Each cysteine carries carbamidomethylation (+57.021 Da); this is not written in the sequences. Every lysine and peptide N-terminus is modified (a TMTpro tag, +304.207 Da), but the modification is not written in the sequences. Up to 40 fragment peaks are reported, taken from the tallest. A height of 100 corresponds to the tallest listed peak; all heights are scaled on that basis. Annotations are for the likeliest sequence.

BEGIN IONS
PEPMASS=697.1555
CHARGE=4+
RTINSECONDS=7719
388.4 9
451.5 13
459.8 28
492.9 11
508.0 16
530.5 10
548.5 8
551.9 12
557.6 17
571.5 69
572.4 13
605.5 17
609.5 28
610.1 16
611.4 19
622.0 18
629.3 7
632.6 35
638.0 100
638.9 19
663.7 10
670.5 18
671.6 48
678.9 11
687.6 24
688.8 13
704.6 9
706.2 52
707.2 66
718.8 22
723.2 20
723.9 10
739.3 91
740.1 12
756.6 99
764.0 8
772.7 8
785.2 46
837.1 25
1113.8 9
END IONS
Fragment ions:
mz,ion
551.9,y7(2+)
571.5,y5
572.4,y5 13C
609.5,y8(2+)
629.3,y15(3+)
632.6,b3
638.0,y9(2+)
670.5,y6
671.6,b10(2+)
687.6,y10(2+)
707.2,b11(2+)
723.2,y11(2+)
756.6,b12(2+)
772.7,y12(2+)
785.2,b13(2+)
837.1,y13(2+)
1113.8,b8
Best match: DIVPGDIVEVAVGDKVPADLR, probability 60%; alternatively DIVPGDIVEVAVGDKVPADIR, probability 40%
These differ only by I and L, which have the same mass.
Precursor neutral mass: 2784.593 Da

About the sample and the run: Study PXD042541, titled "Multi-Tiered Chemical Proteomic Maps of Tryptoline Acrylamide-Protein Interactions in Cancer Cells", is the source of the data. The sample under study is from Homo sapiens. Recorded for this sample: strain: Ramos; material: cells. enzyme=trypsin. Frag. method: CID. Fragment masses are of low resolution, good to about 0.5 m/z.